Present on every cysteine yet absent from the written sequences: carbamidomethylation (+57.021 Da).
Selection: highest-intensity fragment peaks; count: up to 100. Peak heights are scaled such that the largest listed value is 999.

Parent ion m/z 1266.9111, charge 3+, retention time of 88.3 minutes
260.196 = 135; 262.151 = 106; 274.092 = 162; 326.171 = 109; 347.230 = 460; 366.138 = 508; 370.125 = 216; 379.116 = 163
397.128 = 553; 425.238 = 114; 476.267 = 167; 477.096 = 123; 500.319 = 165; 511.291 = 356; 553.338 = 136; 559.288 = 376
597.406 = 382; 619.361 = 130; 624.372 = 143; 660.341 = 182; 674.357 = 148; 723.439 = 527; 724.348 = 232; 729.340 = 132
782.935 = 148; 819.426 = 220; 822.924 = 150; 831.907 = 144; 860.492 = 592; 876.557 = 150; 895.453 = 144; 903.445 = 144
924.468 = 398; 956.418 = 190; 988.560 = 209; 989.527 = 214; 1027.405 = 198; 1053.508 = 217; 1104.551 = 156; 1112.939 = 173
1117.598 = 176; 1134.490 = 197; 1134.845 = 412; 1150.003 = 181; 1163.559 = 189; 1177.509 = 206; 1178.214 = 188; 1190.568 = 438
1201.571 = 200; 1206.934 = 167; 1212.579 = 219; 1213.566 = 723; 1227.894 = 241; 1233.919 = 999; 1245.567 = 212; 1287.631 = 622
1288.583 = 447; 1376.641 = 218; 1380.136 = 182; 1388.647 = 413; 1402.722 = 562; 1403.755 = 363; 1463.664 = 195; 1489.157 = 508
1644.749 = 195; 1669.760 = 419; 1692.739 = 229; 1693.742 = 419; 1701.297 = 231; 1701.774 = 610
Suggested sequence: VAKPDLVHQEAVDKEESYES[+79.9663]SGEHESLTM[+15.9949]ESLK at M+1 (50%); alternatively VAKPDLVHQEAVDKEES[+79.9663]YESSGEHESLTM[+15.9949]ESLK at M+1 (40%); alternatively VAKPDLVHQEAVDKEESYESS[+79.9663]GEHESLTM[+15.9949]ESLK at M+1 (5%)
The peaks do not settle the modification site.
Annotated peaks (top candidate): 260.196 (y2 +LK); 347.230 (y3 +S); 476.267 (y4 +E); 724.348 (y6 +TM[+15.9949]); 924.468 (y8 +SL); 1053.508 (y9 +E); 1190.568 (y10 +H); 1376.641 (y12 +GE); 1463.664 (y13 +S); 511.291 (b5); 624.372 (b6 +L); 723.439 (b7 +V); 860.492 (b8 +H); 988.560 (b9 +Q); 1117.598 (b10 +E); 1402.722 (b13 +AVD); 819.426 (y7-H2O); 956.418 (y17-H3PO4++); 1489.157 (y26-H3PO4++); 1692.739 (y29-H2O++); 1701.297 (y30-H3PO4++); 1388.647 (b25-H3PO4++); 1233.919 (precursor-H3PO4+++); 326.171 (internal PDL); 425.238 (internal PDLV)

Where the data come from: Species listed for the study: Macaca mulatta and Rattus norvegicus. Experimental condition: material: dorsolateral prefrontal cortex; time: 7 years of age; age group: young; extract: heat-stable fraction, TiO2 phosphopeptide enrichment. Enzyme used for proteolysis: trypsin. Acquisition instrument: Q Exactive.